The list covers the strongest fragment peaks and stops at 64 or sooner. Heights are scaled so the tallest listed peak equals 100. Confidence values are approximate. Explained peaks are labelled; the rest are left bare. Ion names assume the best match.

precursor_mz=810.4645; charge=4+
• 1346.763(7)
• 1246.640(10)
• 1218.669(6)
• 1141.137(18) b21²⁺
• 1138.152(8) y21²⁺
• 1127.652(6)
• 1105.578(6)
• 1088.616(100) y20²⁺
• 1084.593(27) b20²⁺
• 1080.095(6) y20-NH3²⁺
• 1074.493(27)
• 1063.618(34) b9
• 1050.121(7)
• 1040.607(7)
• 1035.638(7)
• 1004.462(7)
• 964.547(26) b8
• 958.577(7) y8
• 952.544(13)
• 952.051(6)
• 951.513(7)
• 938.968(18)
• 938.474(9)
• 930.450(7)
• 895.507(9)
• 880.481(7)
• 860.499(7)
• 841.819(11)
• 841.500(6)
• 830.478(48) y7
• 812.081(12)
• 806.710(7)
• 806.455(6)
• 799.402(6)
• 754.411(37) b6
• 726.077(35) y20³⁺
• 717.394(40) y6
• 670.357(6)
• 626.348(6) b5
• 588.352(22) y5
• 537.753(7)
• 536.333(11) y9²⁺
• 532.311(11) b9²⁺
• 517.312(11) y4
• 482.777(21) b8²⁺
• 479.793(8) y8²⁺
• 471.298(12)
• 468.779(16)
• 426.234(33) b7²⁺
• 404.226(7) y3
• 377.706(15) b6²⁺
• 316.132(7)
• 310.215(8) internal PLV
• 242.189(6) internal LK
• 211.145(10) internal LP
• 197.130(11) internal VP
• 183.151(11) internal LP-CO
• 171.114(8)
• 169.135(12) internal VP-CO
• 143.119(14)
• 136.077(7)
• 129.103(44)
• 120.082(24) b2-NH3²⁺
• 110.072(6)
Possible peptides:
* VRLPC(cam)QPLVPGPELRPSAAELKLEALTQR, 0.90
Modifications: carbamidomethylation on C5 | Formula: C143H244N42O41S | Calculated mass: 3237.8020 Da | Share of listed intensity explained: 64% | Cleavages seen: 12 of 28 | Protein: LIM domain-containing protein 1 (LIMD1, Q9UGP4) | Position in protein: 427-455 | Taxon: Homo sapiens | Observed mass: 3237.829 Da | Residues the ladder does not order: V1-C5, P10-E20, T27-R29

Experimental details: Sample origin: Homo sapiens. Recorded for this sample: extract: whole proteome; method: triplex SILAC (light/medium/heavy), basic reversed-phase fractionation, Q Exactive; silac mix: light DMSO, medium lenalidomide 1 uM, heavy lenalidomide 10 uM; fraction: 23. Protein cleavage by trypsin. Note that fragmentation was by HCD.